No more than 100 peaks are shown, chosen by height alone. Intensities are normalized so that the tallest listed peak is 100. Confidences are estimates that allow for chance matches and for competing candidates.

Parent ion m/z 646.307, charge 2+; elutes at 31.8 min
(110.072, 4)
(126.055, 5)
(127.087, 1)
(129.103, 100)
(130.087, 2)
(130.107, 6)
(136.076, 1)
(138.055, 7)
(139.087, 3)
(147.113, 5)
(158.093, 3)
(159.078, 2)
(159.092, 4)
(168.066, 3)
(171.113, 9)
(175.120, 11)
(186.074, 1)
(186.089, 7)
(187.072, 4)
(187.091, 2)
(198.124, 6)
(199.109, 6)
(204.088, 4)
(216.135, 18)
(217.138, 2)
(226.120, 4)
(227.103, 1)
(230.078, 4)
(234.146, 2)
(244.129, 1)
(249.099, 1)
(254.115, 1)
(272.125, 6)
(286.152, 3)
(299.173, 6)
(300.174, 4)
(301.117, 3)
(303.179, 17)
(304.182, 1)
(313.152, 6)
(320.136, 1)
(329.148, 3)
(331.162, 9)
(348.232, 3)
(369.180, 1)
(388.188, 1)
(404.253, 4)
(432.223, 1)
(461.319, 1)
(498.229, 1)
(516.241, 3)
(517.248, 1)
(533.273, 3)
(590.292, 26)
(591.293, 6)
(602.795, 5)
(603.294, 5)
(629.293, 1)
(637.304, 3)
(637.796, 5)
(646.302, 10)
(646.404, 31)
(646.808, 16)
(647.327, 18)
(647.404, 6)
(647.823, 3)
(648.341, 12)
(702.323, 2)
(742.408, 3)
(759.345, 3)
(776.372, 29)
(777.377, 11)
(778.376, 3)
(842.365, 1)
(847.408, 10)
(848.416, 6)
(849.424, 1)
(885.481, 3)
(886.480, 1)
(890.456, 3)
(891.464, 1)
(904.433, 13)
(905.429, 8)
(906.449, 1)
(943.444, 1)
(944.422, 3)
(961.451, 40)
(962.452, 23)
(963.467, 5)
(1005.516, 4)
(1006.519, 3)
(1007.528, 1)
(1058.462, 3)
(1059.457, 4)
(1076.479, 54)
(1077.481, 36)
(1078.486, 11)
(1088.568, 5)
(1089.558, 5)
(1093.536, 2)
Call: SKDGGAWGTEQR
Reliability: 0.99
PTMs: none | Molecular formula: C53H82N18O20 | Theoretical neutral mass: 1290.5953 Da | From protein: Galectin-1 (LGALS1, P09382) | Protein positions: 63-74 | Taxon: Homo sapiens
Annotated peaks: y1 175.12, y2 303.18, y3 432.22, y4 533.27, y5 590.29, y6 776.37, y7 847.41, y8 904.43, y9 961.45, y10 1076.48, y11++ 602.80, b2 216.14, b3 331.16, b4 388.19, b6 516.24, b7 702.32, b8 759.35, y1-NH3 158.09, y2-NH3 286.15, y9-H2O 943.44, y9-NH3 944.42, y10-H2O 1058.46, y10-NH3 1059.46, b2-H2O 198.12, b2-NH3 199.11, b3-H2O 313.15, b6-H2O 498.23, p-H2O++ 637.30, p-NH3++ 637.80, internal-GT 159.08, internal-GGA 186.09, internal-DGG 230.08, internal-KD 244.13, internal-DGGA 301.12, imm(W) 159.09, internal-GGA isotope 187.09, b2 isotope 217.14, y2 isotope 304.18, b6 isotope 517.25, y5 isotope 591.29, y11++ isotope 603.29, y6 isotope 777.38, y6 2nd isotope 778.38, y7 isotope 848.42, y7 2nd isotope 849.42, y8 isotope 905.43, y9 isotope 962.45, y10 isotope 1077.48, y10 2nd isotope 1078.49

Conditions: Material from Homo sapiens was analysed. SDS lysis, acetone precipitation, LysC/trypsin digestion, C18 StageTip desalting; single-run 250 min nanoLC gradient on Q Exactive / Q Exactive HF, top-5 HCD, Orbitrap. Sample details: material: cell line; strain: IOSE397. Peptides were fragmented with HCD.